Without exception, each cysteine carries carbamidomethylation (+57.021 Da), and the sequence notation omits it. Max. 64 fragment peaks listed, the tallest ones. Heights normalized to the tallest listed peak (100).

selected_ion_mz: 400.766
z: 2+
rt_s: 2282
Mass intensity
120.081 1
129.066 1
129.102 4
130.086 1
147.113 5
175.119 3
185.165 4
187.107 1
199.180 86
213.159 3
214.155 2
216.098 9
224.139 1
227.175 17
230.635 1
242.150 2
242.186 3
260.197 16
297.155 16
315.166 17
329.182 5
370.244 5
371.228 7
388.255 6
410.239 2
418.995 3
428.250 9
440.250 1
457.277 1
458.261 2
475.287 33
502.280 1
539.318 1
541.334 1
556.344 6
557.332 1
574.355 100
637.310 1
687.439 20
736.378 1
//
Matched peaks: y1 +K 147.113 | y2 +L 260.197 | y3 +Q 388.255 | y4 +S 475.287 | y5 +V 574.355 | y6 +I 687.439 | b2 +LI 227.175 | b5 +VSQ 541.334 | y1-H2O 129.102 | y1-NH3 130.086 | y2-H2O 242.186 | y3-H2O 370.244 | y3-NH3 371.228 | y4-H2O 457.277 | y4-NH3 458.261 | y5-H2O 556.344 | y5-NH3 557.332 | a2 199.180 | internal IV-CO 185.165 | internal VS 187.107 | internal IV 213.159 | internal QL-CO 214.155 | internal SQ 216.098 | internal QL 242.150 | internal VSQ-H2O 297.155 | internal VSQ 315.166 | internal SQL 329.182 | internal IVSQ 428.250
Likeliest peptide: LIVSQLK - near certain
Modifications: none | Chemical formula: C37H69N9O10 | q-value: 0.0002 | Species: Homo sapiens | Measured neutral mass: 799.517 Da | Residues the ladder does not order: none

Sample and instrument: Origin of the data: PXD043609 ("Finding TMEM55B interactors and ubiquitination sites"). The biological source of the sample is Homo sapiens. Sample details: strain: U2OS; material: cells; genotype: overexpression of TMEM55B-GFP; extract: GFP immunoprecipitation, gel bands. The proteins underwent trypsin digestion. Measured on Orbitrap Fusion Lumos (HCD).